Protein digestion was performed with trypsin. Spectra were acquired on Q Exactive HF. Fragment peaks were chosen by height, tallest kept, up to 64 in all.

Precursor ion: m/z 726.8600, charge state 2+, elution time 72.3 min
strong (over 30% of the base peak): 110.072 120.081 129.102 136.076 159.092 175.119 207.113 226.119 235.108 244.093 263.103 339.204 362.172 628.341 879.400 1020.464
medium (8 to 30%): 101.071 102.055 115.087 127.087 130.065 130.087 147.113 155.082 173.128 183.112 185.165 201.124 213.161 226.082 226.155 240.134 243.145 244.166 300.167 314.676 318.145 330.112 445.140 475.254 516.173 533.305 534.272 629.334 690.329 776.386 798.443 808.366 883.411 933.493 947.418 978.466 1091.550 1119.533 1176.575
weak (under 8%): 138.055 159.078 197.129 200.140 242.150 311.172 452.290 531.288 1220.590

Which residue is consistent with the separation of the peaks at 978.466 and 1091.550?
Gap: 113.084 | Match: leucine or isoleucine (L/I) | Residue mass: 113.084

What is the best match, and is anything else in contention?
DFVLVAC[Carbamidomethyl]DTVSAR [near certain, 99%]

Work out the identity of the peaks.
120.081 [F immonium], 175.119 [y1], 235.108 [a2], 263.103 [b2], 362.172 [b3], 475.254 [b4], 533.305 [y5], 808.366 [y7], 879.400 [y8], 978.466 [y9], 1091.550 [y10]

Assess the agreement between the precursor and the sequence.
The calculated value is m/z 726.8612, and the resulting error is -1.7 ppm.

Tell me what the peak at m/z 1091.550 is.
That peak, m/z 1091.550, is y10: the last 10 residues (LVACDTVSAR), charge 1+.

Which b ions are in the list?
b2, b3 and b4.

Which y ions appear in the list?
y1, y5, y7, y8, y9 and y10.